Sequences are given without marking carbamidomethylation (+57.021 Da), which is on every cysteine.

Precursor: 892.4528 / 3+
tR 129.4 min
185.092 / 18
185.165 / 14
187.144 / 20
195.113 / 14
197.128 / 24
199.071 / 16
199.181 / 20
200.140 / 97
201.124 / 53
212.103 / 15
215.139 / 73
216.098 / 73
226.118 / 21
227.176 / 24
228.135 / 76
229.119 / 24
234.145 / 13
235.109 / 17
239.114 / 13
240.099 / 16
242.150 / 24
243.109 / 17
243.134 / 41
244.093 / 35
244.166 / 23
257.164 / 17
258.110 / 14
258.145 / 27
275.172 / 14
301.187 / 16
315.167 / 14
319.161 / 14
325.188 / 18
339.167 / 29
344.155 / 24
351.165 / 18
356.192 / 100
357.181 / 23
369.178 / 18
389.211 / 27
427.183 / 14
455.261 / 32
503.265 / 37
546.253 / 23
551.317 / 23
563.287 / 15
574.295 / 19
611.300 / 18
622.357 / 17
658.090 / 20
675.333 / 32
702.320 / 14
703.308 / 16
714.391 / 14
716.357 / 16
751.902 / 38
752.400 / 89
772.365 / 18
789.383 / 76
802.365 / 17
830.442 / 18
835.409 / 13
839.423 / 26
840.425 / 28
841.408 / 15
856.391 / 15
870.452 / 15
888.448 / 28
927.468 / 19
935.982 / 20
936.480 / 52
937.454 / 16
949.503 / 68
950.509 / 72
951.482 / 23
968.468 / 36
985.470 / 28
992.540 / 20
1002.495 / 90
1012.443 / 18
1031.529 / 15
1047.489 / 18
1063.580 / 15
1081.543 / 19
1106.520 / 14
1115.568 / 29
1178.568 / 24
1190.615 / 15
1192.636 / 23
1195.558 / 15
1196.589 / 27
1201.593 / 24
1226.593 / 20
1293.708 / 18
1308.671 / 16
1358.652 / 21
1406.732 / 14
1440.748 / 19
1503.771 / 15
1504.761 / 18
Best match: NIQVQTAGGSFTLDQINVNTANGNAK
Chance of being right: 0.90
Modifications: none | Formula: C112H183N35O41 | Theoretical neutral mass: 2674.3311 Da | Precursor error: +2.1 ppm | Intensity explained: 33% | Bond coverage: 12 of 25 | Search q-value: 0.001 | From protein: CUB_2 domain-containing protein (CELE_Y46D2A.2, Q9N4X1) | Species: Caenorhabditis elegans
Assignments: y4++ = 195.113, a2 = 200.140, y2-NH3 = 201.124, b2 = 228.135, internal ANG = 243.109, y3-NH3 = 315.167, b3-NH3 = 339.167, internal TANG = 344.155, b3 = 356.192, y4 = 389.211, b4 = 455.261, y5 = 503.265, y6 = 574.295, y7 = 675.333, y8-NH3 = 772.365, y8 = 789.383, y9-H2O = 870.452, y9 = 888.448, y10-NH3 = 985.470, y10 = 1002.495, y11 = 1115.568, y12-NH3 = 1226.593, y13 = 1358.652

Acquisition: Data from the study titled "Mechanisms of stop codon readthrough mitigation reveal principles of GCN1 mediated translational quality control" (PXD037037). Species listed for the study: Caenorhabditis elegans and Homo sapiens. Proteins were subjected to digestion with trypsin. The instrument was Q Exactive HF, and the fragmentation method was HCD.